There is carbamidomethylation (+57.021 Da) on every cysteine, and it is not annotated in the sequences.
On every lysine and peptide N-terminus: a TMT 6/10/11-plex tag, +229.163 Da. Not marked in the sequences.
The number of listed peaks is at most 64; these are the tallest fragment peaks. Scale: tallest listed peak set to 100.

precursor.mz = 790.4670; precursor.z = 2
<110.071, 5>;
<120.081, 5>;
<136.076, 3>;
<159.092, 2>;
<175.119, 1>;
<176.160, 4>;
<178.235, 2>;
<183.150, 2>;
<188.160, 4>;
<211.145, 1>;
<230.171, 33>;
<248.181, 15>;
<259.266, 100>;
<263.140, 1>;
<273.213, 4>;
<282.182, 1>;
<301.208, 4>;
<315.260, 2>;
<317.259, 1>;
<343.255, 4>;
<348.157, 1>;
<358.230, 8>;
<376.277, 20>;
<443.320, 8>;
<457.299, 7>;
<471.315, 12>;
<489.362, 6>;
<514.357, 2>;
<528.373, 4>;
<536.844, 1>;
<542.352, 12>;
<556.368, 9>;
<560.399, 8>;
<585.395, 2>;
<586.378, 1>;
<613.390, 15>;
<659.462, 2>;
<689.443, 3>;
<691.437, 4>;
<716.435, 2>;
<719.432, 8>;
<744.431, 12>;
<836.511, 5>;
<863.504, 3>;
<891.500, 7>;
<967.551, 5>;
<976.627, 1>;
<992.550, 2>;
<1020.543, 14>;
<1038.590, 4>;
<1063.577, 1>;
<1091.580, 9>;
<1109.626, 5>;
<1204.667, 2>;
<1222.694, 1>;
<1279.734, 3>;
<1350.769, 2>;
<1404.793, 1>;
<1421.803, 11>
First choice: AGLAAMFEAIK
Certainty: 0.99
Modifications: only the fixed ones
Molecular formula: C67[13C]8H124N14[15N]2O18S
Share of listed intensity explained: 51%
Bonds covered: 10 of 10
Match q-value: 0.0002
Protein: Uncharacterized protein YqjE (yqjE, P54542)
Species: Bacillus subtilis
Observed mass: 1578.919 Da
What each peak is:
m/z 120.081: F immonium
m/z 230.171: tag ion
m/z 273.213: a1
m/z 301.208: b1
m/z 348.157: internal-FEA
m/z 358.230: b2
m/z 376.277: y1
m/z 443.320: a3
m/z 471.315: b3
m/z 489.362: y2
m/z 514.357: a4
m/z 542.352: b4
m/z 560.399: y3
m/z 585.395: a5
m/z 613.390: b5
m/z 689.443: y4
m/z 716.435: a6
m/z 744.431: b6
m/z 836.511: y5
m/z 863.504: a7
m/z 891.500: b7
m/z 967.551: y6
m/z 992.550: a8
m/z 1020.543: b8
m/z 1038.590: y7
m/z 1091.580: b9
m/z 1109.626: y8
m/z 1204.667: b10
m/z 1279.734: y10

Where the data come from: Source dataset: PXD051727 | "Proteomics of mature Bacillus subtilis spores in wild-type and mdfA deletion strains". In terms of species, the sample is from Bacillus subtilis PY79. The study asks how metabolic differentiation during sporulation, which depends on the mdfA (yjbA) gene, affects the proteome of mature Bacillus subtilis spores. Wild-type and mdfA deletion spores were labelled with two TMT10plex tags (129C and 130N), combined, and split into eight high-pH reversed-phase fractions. The sample: strain: PY79; material: mature spores; extract: high pH reversed-phase peptide fraction; fraction: 7. The proteins underwent trypsin digestion. Measurements were performed with Orbitrap Fusion as the instrument.